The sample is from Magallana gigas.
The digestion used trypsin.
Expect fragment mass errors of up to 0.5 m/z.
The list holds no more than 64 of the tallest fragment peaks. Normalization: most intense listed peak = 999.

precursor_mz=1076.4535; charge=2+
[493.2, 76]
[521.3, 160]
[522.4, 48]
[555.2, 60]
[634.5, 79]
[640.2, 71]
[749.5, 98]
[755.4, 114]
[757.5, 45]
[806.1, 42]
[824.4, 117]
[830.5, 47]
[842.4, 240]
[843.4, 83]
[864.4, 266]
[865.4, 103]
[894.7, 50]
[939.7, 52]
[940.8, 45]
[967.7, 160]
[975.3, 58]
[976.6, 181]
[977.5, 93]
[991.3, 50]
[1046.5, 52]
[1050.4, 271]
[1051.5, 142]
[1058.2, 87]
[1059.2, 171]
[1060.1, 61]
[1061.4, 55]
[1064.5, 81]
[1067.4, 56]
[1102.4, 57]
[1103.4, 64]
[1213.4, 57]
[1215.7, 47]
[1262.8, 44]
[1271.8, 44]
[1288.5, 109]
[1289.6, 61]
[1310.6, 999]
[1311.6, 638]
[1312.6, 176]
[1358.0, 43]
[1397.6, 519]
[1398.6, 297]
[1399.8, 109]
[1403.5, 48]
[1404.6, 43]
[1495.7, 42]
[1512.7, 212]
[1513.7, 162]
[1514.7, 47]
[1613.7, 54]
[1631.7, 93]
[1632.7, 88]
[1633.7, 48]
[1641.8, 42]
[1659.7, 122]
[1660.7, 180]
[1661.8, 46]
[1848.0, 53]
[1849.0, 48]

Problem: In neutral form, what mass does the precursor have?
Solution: The calculation (m/z − 1.00728) × 2 returns 2150.892 Da.

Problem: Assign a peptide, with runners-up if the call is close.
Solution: AEYEFDSPYWDDISESAK 99%

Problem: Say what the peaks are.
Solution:
521.3	y5
634.5	y6
749.5	y7
864.4	y8
1050.4	y9
1213.4	y10
1310.6	y11
1397.6	y12
1512.7	y13
1659.7	y14
830.5	y14^2
976.6	y16^2
493.2	b4
640.2	b5
755.4	b6
842.4	b7
1102.4	b9
1288.5	b10
1403.5	b11
1631.7	b13
1495.7	y13-NH3
1641.8	y14-H2O
824.4	b7-H2O
1613.7	b13-H2O
522.4	y5+i
843.4	b7+i
865.4	y8+i
1051.5	y9+i
1289.6	b10+i
1311.6	y11+i
1398.6	y12+i
1404.6	b11+i
1513.7	y13+i
1632.7	b13+i

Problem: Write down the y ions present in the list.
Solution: y5, y6, y7, y8, y9, y10, y11, y12, y13, y14 and y16.

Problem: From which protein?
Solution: Protein kinase domain-containing protein (A0A8W8LX77), residues 247 to 264; number of other genes with the same peptide: 2.

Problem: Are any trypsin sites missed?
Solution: No.

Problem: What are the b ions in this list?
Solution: b4, b5, b6, b7, b9, b10, b11 and b13.